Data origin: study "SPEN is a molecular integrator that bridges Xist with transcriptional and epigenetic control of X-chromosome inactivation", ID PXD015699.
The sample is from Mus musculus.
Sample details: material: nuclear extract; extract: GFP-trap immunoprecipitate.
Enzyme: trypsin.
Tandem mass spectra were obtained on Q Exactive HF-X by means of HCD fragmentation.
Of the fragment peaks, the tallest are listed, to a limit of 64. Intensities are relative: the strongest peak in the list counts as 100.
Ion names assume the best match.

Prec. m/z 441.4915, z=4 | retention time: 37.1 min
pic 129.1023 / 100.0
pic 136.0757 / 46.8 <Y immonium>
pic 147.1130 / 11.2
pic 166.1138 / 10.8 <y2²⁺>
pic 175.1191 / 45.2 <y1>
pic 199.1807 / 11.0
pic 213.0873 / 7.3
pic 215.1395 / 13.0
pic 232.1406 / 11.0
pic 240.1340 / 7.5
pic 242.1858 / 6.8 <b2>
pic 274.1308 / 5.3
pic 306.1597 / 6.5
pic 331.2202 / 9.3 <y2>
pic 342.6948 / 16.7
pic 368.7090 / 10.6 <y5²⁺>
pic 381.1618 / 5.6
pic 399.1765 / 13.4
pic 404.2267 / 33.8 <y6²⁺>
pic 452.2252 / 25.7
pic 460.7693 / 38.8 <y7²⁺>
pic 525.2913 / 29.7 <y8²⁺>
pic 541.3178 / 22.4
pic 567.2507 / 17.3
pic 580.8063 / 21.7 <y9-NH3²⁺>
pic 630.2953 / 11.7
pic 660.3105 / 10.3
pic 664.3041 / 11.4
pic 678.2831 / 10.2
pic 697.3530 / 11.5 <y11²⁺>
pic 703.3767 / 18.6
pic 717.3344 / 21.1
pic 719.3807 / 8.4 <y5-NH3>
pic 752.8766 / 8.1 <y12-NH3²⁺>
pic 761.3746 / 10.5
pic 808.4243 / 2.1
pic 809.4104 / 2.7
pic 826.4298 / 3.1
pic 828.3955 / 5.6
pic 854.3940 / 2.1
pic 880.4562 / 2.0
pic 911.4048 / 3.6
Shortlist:
- IKQSEQELAYLERR, near certain
Chemical formula: C76H127N23O25 | Mass error: -0.3 ppm | Backbone bonds with an ion: 8 of 13 | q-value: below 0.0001 | Protein: RNA binding motif protein 6 (Rbm6, S4R1W5) | Position in protein: 985-998 | Taxon: Mus musculus | Measured neutral mass: 1761.937 Da
Another precursor seems to contribute: GPHPPSGLLGHGPQEMR, charge 4, m/z 442.47; its peaks: 306.16 = y2, 630.30 = b7, 660.31 = y5, 717.33 = y6, 854.39 = y7